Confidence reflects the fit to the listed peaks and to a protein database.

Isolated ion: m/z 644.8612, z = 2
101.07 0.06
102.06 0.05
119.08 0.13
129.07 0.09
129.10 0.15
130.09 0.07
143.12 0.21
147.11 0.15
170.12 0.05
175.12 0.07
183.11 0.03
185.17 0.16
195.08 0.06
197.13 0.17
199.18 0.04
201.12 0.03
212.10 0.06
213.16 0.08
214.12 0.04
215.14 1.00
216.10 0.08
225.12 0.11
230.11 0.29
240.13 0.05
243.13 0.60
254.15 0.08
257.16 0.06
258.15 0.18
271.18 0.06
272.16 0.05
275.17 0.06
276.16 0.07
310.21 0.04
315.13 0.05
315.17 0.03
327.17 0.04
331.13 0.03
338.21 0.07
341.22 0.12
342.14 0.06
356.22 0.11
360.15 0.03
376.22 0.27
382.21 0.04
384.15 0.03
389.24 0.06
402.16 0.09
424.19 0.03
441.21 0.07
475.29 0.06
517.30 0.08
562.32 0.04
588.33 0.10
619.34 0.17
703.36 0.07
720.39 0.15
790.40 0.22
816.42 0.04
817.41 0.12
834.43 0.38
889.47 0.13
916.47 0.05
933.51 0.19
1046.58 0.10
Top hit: EIIVNTGSVTQK
Reliability: very high, 99%
Close rivals: n/a
Chemical formula: C55H97N15O20 | Calculated monoisotopic mass: 1287.7034 Da | Precursor mass error: +3.4 ppm | Bonds covered: 10 of 11 | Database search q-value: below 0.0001 | Precursor neutral mass: 1287.708 Da | Stretches of unproven order: E1-I2
Peak annotations: 147.11 [y1] | 275.17 [y2] | 376.22 [y3] | 475.29 [y4] | 562.32 [y5] | 619.34 [y6] | 720.39 [y7] | 834.43 [y8] | 933.51 [y9] | 1046.58 [y10] | 243.13 [b2] | 356.22 [b3] | 129.10 [y1-H2O] | 130.09 [y1-NH3] | 257.16 [y2-H2O] | 258.15 [y2-NH3] | 703.36 [y7-NH3] | 816.42 [y8-H2O] | 817.41 [y8-NH3] | 916.47 [y9-NH3] | 225.12 [b2-H2O] | 338.21 [b3-H2O] | 102.06 [a1] | 215.14 [a2] | 183.11 [internal-VT-H2O] | 185.17 [internal-IV-CO] | 201.12 [internal-VT] | 212.10 [internal-TQ-H2O] | 213.16 [internal-IV] | 214.12 [internal-VN] | 216.10 [internal-NT] | 230.11 [internal-TQ] | 315.17 [internal-VNT] | 360.15 [internal-NTGS] | 101.07 [imm. Q]
Apparently also in the isolation window: GLTQVSDAGAIEK, 2+, precursor 644.84. Ions: 272.16 [b3] | 276.16 [y2] | 389.24 [y3] | 517.30 [y5] | 588.33 [y6] | 790.40 [y8] | 889.47 [y9]

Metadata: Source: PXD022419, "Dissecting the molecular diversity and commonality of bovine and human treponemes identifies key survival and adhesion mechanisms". Experimental condition: material: cell pellet. The protein sample was treated with trypsin for digestion. Measured on Q Exactive.